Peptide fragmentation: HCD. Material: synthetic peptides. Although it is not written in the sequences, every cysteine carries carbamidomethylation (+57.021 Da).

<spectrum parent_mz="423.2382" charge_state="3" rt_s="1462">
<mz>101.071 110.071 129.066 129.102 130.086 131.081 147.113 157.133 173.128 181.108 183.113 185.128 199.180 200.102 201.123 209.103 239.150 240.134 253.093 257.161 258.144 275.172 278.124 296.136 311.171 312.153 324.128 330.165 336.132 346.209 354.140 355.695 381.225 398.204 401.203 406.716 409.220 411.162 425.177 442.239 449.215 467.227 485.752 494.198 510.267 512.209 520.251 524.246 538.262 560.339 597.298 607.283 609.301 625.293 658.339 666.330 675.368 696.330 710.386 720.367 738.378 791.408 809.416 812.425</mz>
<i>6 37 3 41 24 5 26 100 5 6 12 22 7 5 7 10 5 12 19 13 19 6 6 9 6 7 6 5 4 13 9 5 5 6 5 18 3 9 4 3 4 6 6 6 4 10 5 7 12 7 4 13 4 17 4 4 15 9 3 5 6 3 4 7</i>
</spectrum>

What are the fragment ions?
147.113 → y1 +K
275.172 → y2 +Q
346.209 → y3 +A
560.339 → y5 +TI
675.368 → y6 +D
812.425 → y7 +H
406.716 → y7(2+)
442.239 → y8(2+) +A
485.752 → y9(2+) +S
185.128 → b2 +AL
809.416 → b8
129.102 → y1-H2O
130.086 → y1-NH3
257.161 → y2-H2O
258.144 → y2-NH3
658.339 → y6-NH3
398.204 → y7-NH3(2+)
791.408 → b8-H2O
157.133 → a2
173.128 → int. LS-CO
181.108 → int. AH-CO
183.113 → int. LS-H2O
200.102 → int. AQ
201.123 → int. LS
209.103 → int. AH
253.093 → int. HD
278.124 → int. SAH-H2O
296.136 → int. SAH
324.128 → int. AHD
330.165 → int. DTI
336.132 → int. HDT-H2O
354.140 → int. HDT
401.203 → int. DTIA
409.220 → int. LSAH
411.162 → int. SAHD
425.177 → int. AHDT
467.227 → int. HDTI
101.071 → immonium Q
110.071 → immonium H

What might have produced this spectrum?
- ALLSAHDTIAQK [0.99]